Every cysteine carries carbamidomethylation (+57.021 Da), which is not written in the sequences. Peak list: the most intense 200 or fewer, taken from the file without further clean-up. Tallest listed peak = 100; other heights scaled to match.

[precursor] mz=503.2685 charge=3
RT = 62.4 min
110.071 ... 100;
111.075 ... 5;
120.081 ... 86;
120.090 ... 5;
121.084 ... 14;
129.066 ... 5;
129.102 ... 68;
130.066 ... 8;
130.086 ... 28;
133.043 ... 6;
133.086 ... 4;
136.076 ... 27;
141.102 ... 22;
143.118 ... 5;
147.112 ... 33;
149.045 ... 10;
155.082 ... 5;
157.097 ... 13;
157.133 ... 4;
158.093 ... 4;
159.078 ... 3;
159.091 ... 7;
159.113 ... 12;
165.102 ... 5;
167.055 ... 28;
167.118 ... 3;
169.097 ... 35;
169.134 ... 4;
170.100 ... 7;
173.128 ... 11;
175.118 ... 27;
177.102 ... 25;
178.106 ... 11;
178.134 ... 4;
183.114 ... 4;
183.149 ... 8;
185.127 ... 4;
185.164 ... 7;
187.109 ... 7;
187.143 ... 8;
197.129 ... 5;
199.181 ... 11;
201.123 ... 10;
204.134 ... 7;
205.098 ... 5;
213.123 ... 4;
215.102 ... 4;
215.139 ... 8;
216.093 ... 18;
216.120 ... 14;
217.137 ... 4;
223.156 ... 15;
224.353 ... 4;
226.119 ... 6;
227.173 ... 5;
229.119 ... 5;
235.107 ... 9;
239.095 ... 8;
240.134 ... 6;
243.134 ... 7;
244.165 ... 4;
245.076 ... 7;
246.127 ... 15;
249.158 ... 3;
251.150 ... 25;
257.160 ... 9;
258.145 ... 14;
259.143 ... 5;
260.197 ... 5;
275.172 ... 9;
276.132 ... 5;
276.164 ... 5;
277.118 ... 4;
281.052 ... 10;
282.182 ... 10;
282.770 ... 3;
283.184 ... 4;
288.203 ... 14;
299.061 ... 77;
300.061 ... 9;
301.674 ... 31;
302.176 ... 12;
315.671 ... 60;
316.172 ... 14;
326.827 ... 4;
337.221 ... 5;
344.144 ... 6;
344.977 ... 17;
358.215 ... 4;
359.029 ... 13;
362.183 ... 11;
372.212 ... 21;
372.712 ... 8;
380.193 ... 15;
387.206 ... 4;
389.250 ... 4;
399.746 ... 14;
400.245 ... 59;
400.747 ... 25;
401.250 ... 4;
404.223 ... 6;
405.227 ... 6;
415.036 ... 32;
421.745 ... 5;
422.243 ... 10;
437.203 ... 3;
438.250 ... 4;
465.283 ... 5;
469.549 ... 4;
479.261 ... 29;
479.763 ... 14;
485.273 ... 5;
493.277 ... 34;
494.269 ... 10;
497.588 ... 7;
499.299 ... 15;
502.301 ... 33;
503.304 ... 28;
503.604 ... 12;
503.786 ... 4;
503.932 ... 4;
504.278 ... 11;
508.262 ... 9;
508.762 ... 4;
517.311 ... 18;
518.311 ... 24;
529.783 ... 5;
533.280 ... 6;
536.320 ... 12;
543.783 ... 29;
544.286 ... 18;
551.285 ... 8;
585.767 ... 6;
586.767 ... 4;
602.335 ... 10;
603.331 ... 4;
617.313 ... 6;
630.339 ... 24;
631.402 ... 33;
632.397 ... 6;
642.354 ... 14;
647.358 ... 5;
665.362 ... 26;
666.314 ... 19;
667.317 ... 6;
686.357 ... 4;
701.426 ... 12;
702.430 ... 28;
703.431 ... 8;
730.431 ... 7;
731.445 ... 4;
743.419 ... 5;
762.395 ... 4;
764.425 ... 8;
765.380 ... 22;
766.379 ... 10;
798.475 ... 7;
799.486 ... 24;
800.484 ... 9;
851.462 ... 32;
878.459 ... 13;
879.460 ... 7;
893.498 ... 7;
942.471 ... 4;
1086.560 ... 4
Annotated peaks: 147.11 is y1, 275.17 is y2, 422.24 is y3, 551.29 is y4, 666.31 is y5, 765.38 is y6, 878.46 is y7, 508.26 is y8++, 251.15 is b2, 380.19 is b3, 493.28 is b4, 630.34 is b5, 315.67 is b5++, 743.42 is b6, 372.21 is b6++, 421.75 is b7++, 479.26 is b8++, 1086.56 is b9, 543.78 is b9++, 617.31 is b10++, 129.10 is y1-H2O, 130.09 is y1-NH3, 257.16 is y2-H2O, 258.15 is y2-NH3, 533.28 is y4-H2O, 362.18 is b3-H2O, 223.16 is a2, 465.28 is a4, 497.59 is precursor-NH3+++, 344.14 is internal VDE, 110.07 is H immonium, 120.08 is F immonium, 111.08 is H immonium 13C, 121.08 is F immonium 13C, 316.17 is b5++ 13C, 372.71 is b6++ 13C, 479.76 is b8++ 13C, 508.76 is y8++ 13C, 544.29 is b9++ 13C, 667.32 is y5 13C, 766.38 is y6 13C, 879.46 is y7 13C
Potential peptides: {"HLELHLVDEFQK": "almost certain"}
Mods: none | Formula: C69H106N18O20 | Explained intensity: 38% | Bonds covered: 10 of 11 | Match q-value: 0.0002 | Residues whose order the peaks leave open: H1-L2

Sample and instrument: Protease for the digest: trypsin. Tandem mass spectra were obtained on Q Exactive HF-X by means of HCD fragmentation.